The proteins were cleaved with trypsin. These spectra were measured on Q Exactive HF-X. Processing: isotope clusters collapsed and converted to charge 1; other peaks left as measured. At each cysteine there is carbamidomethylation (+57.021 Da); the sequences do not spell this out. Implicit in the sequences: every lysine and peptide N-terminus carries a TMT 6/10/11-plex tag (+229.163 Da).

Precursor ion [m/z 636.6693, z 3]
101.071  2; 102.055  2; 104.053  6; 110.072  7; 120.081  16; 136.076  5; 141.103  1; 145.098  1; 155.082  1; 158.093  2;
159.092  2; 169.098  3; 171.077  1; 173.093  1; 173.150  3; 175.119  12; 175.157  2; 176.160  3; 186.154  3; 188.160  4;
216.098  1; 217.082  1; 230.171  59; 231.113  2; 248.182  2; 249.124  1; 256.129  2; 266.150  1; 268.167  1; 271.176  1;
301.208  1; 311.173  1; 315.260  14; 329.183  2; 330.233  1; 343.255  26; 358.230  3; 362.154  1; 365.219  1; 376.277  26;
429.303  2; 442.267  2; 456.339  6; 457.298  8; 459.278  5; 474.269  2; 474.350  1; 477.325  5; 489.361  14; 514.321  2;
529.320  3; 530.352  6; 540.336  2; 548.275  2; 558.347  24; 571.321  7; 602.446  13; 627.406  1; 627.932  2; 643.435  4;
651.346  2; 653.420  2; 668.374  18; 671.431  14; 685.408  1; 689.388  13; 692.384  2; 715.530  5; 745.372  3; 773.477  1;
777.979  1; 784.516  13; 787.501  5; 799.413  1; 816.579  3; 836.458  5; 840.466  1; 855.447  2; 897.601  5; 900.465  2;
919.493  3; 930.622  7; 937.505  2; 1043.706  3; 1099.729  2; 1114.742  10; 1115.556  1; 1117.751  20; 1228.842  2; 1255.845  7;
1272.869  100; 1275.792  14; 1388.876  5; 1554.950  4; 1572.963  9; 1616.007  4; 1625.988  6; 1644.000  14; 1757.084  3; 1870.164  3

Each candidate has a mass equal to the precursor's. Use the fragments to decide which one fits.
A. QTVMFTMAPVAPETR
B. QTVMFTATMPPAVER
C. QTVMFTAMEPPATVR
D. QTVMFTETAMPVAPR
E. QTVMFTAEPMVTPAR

Select B (QTVMFTATMPPAVER). A count of matched b and y ions gives 8 for A, 12 for B, 8 for C, 7 for D and 8 for E.

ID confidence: 99%
Peak assignments: 101.071 Q immonium; 102.055 E immonium; 104.053 M immonium; 120.081 F immonium; 158.093 y1-NH3; 175.119 y1; 230.171 tag ion; 330.233 a1; 358.230 b1; 459.278 b2; 474.269 y4; 530.352 a3; 540.336 b3-H2O; 558.347 b3; 571.321 y5; 651.346 y6-NH3; 668.374 y6; 689.388 b4; 799.413 y7; 836.458 b5; 900.465 y8; 919.493 b6-H2O; 937.505 b6